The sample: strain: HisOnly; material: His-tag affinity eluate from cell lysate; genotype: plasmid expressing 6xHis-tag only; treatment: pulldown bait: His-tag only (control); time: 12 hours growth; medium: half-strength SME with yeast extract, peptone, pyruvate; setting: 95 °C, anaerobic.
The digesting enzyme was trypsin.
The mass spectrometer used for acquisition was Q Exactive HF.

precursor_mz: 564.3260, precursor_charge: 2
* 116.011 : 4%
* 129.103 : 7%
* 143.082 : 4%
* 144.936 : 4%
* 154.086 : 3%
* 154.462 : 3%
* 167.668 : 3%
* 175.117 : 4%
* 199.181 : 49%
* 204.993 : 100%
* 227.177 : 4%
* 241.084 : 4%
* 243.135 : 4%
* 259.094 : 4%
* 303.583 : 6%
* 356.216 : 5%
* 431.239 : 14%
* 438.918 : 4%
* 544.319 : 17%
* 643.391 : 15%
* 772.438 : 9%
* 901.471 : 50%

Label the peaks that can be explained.
901.471 -> y8 | 199.181 -> a2 | 544.319 -> y5 | 643.391 -> y6 | 431.239 -> y4 | 772.438 -> y7 | 356.216 -> b3 | 227.177 -> b2 | 259.094 -> int(EE) | 243.135 -> int(IE) | 241.084 -> int(EE-H2O) | 175.117 -> y1

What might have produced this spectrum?
  IIEEVLAQGR	99%

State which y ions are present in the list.
y1, y4, y5, y6, y7 and y8.

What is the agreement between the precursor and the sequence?
Error +2.5 ppm vs. calculated m/z 564.3246.

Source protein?
Acetate--CoA ligase [ADP-forming] II subunit beta (acdBII, Q8TZY8), residues 8 to 17.